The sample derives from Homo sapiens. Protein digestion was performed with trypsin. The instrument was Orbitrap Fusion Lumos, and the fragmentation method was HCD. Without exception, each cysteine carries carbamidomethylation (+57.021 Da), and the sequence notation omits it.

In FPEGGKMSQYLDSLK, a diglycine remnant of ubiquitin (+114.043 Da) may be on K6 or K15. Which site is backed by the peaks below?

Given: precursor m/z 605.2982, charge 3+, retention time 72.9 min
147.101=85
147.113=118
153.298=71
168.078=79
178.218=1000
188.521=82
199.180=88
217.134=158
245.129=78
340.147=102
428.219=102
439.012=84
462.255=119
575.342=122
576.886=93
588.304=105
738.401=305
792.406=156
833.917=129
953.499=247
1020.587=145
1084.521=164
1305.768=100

The answer is K6, corresponding to FPEGGK[+114.0429]MSQYLDSLK. Supporting ion data: y_6 at 738.401, y_8 at 953.499 and y_9 at 1084.521. Fit: K6, not K15.

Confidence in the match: confident
Peak labels: y_1 147.113; a_2 217.134; b_2 245.129; y_4 462.255; y_5 575.342; y_6 738.401; y_14^2 833.917; y_8 953.499; y_9 1084.521